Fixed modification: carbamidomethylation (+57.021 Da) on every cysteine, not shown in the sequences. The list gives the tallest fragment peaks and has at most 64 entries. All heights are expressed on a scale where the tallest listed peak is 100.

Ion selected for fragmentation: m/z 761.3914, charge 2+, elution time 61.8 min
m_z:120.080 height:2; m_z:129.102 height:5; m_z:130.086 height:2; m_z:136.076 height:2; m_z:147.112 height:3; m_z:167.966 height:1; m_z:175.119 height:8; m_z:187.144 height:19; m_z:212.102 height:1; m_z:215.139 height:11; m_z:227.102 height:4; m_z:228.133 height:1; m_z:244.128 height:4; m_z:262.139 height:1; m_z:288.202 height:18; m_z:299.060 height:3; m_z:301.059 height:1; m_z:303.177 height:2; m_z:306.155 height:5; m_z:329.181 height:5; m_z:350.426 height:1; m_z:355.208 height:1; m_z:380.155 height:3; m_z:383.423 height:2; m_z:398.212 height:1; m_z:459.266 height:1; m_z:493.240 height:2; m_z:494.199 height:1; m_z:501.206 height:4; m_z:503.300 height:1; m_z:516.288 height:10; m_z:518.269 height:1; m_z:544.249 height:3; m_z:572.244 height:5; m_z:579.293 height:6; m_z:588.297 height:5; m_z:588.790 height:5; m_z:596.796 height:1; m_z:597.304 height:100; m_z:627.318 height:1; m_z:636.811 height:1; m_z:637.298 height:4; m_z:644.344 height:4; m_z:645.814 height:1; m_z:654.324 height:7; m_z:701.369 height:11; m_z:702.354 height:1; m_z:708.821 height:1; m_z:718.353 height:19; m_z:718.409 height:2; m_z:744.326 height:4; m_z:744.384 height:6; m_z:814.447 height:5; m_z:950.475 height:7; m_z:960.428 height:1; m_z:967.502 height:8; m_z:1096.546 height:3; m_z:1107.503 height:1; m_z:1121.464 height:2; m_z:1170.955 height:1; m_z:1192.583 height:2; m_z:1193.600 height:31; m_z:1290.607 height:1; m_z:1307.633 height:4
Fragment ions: y1 = 175.119, a2 = 187.144, int. NP = 212.102, b2 = 215.139, int. PE = 227.102, int. LN = 228.133, y2 = 303.177, b3 = 329.181, int. PEH(ox) = 380.155, y4 = 459.266, int. PEH(ox)L = 493.240, int. NPEH(ox) = 494.199, y5 = 516.288, y11-H2O++ = 588.297, y11-NH3++ = 588.790, y11++ = 597.304, y6-NH3 = 627.318, y6 = 644.344, y12-NH3++ = 645.814, y12++ = 654.324, y7 = 701.369, y13-NH3++ = 702.354, y8 = 814.447, y9-NH3 = 950.475, y9 = 967.502, y10 = 1096.546, y11 = 1193.600, y12-NH3 = 1290.607, y12 = 1307.633
ID: TLNPEH(ox)LGQGGVQR
Match confidence: 90%
Modified residues: oxidation on H6
Molecular formula: C63H104N22O22
Precursor mass error: -0.9 ppm
Explained intensity: 69%
Backbone bonds with an ion: 11 of 13
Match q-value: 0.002
Protein match: Complement C3 (C3, Q2UVX4)
Protein positions: 945-958
Protein's organism: Bos taurus
Observed mass: 1520.768 Da

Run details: The sample comes from Homo sapiens. Experimental condition: strain: LX-2; material: hepatic stellate cells (live-cell labeling); comparison: 10 µM DP-PT probe versus no-probe control. The proteins had been digested by trypsin. Mass spectrometer Q Exactive, fragmentation HCD.